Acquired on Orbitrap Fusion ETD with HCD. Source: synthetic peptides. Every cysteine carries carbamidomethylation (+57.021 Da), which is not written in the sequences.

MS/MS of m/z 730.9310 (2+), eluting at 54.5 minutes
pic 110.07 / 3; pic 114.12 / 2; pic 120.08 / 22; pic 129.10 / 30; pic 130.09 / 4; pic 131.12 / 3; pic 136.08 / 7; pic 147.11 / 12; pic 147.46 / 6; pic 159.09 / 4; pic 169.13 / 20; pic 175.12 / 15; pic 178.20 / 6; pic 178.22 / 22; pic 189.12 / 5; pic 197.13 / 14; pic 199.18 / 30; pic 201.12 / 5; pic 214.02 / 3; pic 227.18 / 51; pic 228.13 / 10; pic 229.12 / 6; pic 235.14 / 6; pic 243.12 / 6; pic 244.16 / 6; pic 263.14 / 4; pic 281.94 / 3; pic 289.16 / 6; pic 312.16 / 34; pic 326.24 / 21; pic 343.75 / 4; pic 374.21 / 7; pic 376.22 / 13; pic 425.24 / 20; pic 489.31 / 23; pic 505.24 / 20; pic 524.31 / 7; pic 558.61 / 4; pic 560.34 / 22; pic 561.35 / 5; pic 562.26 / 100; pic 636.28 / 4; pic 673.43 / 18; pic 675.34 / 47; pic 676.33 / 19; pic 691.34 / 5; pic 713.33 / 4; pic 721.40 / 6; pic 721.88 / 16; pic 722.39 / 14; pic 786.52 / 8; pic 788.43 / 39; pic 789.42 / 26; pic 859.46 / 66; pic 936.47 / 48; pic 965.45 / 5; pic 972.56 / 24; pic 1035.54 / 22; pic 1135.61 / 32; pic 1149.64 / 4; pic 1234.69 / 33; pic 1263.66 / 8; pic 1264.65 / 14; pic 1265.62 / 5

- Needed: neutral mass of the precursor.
  It is 1459.847 Da, since (m/z − 1.00728) × 2 gives that value.

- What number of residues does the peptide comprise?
  Length: 13 residues.

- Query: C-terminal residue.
  Arginine, symbol R.

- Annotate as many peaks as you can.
  Y immonium = 136.08 | y1 = 175.12 | a2 = 199.18 | b2 = 227.18 | int. VY-CO = 235.14 | int. VY = 263.14 | y2 = 289.16 | b3 = 326.24 | int. IVY = 376.22 | b4 = 489.31 | y4 = 505.24 | y5 = 562.26 | b6 = 673.43 | y6 = 675.34 | b7 = 786.52 | y7 = 788.43 | y7 isotope = 789.42 | y8 = 859.46 | y9 = 972.56 | y10 = 1135.61 | y11 = 1234.69

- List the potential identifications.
  LIVYLALLGSENR (high)

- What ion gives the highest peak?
  m/z: 562.26 | Ion: y5 | Description: the last 5 residues (GSENR), charge 1+

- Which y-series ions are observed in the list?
  y1, y2, y4, y5, y6, y7, y8, y9, y10 and y11.

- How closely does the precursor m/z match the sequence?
  theoretical_mz=730.9272; error=+5.2 ppm.

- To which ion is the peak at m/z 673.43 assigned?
  m/z 673.43 = b6; the first 6 residues (LIVYLA), charge 1+.